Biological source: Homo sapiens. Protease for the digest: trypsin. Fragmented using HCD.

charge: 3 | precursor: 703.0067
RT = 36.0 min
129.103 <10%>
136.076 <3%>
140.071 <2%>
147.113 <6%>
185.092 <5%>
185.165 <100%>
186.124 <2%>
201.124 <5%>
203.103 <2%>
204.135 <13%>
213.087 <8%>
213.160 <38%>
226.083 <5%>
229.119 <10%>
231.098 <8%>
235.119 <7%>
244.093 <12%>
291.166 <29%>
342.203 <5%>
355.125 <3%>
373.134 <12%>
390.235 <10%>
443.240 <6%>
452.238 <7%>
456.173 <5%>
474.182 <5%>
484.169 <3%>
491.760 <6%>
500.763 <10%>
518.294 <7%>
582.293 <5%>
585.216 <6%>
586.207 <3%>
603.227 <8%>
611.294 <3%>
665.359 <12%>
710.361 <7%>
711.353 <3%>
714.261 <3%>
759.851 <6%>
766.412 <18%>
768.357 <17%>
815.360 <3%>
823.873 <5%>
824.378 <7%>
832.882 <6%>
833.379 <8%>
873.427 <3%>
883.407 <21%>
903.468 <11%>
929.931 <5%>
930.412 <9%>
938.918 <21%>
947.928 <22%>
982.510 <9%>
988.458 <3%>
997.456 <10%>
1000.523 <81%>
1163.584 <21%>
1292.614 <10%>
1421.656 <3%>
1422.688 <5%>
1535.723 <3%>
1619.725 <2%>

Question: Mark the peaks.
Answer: 147.113 -> y1 +K, 204.135 -> y2 +G, 291.166 -> y3 +S, 390.235 -> y4 +V, 518.294 -> y5 +Q, 665.359 -> y6 +F, 766.412 -> y7 +T, 903.468 -> y8 +H, 452.238 -> y8^2+, 1000.523 -> y9 +P, 500.763 -> y9^2+, 1163.584 -> y10 +Y, 582.293 -> y10^2+, 1535.723 -> y13 +NEE, 768.357 -> y13^2+, 832.882 -> y14^2+ +Q[Deamidated], 883.407 -> y15^2+ +T, 947.928 -> y16^2+ +E, 997.456 -> y17^2+ +V, 213.160 -> b2 +IV, 342.203 -> b3 +E, 129.103 -> y1-H2O, 186.124 -> y2-H2O, 982.510 -> y9-H2O, 491.760 -> y9-H2O^2+, 759.851 -> y13-NH3^2+, 823.873 -> y14-H2O^2+, 938.918 -> y16-H2O^2+, 988.458 -> y17-H2O^2+, 185.165 -> a2, 201.124 -> int VE-CO, 203.103 -> int ET-CO, 213.087 -> int ET-H2O, 229.119 -> int VE, 231.098 -> int ET, 235.119 -> int PH, 244.093 -> int Q[Deamidated]N, 355.125 -> int Q[Deamidated]NE-H2O, 373.134 -> int Q[Deamidated]NE, 474.182 -> int ETQ[Deamidated]N, 611.294 -> int PHTFQ, 710.361 -> int PHTFQV, 136.076 -> immonium Y, 824.378 -> y14-H2O^2+ M+1, 833.379 -> y14^2+ M+1

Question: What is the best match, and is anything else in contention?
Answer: IVETQ[Deamidated]NEEYPHTFQVSGK
Conf.: fairly confident, 95%

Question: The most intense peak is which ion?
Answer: m/z: 185.165 | Ion: a2 | Description: the first 2 residues (IV), charge 1+, minus CO

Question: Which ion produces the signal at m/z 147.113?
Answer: At m/z 147.113: y1, corresponding to the last residue (K), charge 1+.

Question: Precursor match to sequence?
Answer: Error +3.7 ppm vs. calculated m/z 703.0041.

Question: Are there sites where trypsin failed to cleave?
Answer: No site was missed.